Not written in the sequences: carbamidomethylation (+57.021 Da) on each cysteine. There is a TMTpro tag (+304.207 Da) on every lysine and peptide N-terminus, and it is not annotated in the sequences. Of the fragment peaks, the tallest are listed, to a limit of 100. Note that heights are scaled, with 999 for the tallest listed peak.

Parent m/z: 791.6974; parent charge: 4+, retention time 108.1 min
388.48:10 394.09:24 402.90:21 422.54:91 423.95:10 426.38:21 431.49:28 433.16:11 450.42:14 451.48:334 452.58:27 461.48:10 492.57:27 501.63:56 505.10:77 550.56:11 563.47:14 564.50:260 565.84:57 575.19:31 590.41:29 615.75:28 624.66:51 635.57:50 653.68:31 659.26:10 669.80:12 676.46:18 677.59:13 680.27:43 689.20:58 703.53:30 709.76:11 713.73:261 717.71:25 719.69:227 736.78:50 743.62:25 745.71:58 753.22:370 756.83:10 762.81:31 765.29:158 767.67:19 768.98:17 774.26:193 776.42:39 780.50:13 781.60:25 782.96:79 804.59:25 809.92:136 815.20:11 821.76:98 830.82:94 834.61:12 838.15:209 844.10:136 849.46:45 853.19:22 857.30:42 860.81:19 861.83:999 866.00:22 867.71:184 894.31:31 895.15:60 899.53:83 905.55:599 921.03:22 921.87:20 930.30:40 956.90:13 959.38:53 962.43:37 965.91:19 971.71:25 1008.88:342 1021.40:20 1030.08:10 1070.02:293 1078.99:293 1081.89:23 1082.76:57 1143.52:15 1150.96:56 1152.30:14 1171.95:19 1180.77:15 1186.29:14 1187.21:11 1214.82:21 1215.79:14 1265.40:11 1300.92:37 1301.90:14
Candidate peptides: {"GVEITGFPEAQALGLEVFHAGTALK": "99%"}
Modifications: only the fixed ones
Chemical formula: C133[13C]14H233N31[15N]4O41
Mass error: +1.0 ppm
Explained intensity: 62%
Bond coverage: 15 of 24
Protein: Trifunctional purine biosynthetic protein adenosine-3 (GART, P22102)
Location: 351-375
Species: Homo sapiens
Neutral mass: 3162.760 Da
Order not shown by the fragments: G1-E3, P8-A10, Q11-A12, L15-E16, V17-H19, A20-G21
Assignments:
451.48,y1
452.58,y1 M+1
564.50,y2
590.41,b3
635.57,y3
703.53,b4
713.73,y18-H2O³⁺
719.69,y4-NH3 or y18³⁺
736.78,y4
753.22,b12²⁺
765.29,y12-H2O²⁺
774.26,y12²⁺
804.59,b5
809.92,b13²⁺
830.82,y13²⁺
838.15,b14²⁺
861.83,b6
930.30,y15²⁺
959.38,b16²⁺
1008.88,b17²⁺ or b7
1070.02,y18-H2O²⁺
1078.99,y18²⁺
1150.96,b19²⁺
1214.82,b21²⁺
1300.92,b23²⁺

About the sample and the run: Sampled organism(s): Homo sapiens. The sample: material: cultured cells; health: pancreatic ductal adenocarcinoma (KRAS mutant); extract: total peptides (global proteome); multiplexed conditions: SCH772984 1 uM vs vehicle (DMSO), 1 h and 24 h; fraction: 16. Digestion was done with trypsin. MS2 spectra: CID, acquired on Orbitrap Fusion Lumos. Fragment tolerance: 0.5 m/z.